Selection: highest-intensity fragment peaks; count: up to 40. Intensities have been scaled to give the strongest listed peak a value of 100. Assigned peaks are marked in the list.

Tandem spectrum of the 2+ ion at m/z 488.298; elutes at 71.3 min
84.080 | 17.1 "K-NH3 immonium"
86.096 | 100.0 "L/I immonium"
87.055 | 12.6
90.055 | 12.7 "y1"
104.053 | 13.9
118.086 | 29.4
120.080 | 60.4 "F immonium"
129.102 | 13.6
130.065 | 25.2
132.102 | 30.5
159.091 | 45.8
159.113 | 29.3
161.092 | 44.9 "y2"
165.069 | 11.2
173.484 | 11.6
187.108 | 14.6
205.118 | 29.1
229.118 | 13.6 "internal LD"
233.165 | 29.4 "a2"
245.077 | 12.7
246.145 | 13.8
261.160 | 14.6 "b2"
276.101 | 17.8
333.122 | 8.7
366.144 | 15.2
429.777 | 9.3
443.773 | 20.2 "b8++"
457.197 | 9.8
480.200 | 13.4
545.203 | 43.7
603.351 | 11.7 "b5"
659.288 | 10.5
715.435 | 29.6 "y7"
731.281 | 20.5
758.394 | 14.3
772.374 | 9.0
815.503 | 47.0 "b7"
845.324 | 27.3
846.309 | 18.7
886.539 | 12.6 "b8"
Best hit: FLDKVLVAA (99%)
Modified residues: none
Formula: C47H78N10O12
Monoisotopic mass: 974.5801 Da
Cleavages seen: 4 of 8
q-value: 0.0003
Species: Homo sapiens
Neutral mass: 974.581 Da
Residues the ladder does not order: F1-L2, D3-V5, L6-V7

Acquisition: Sampled organism(s): Homo sapiens. Sample conditions: run type: fraction series; strain: SK-N-MC expressing HLA-A*02:01; material: cells; health: Ewing sarcoma; treatment: interferon gamma; dose: 100 IU/mL; time: 24 h; extract: HLA class I peptides (bb7.2 immunoprecipitation); fraction: 2. The analysis was done without digesting the sample with a protease. Run on Orbitrap Fusion, fragmented with HCD.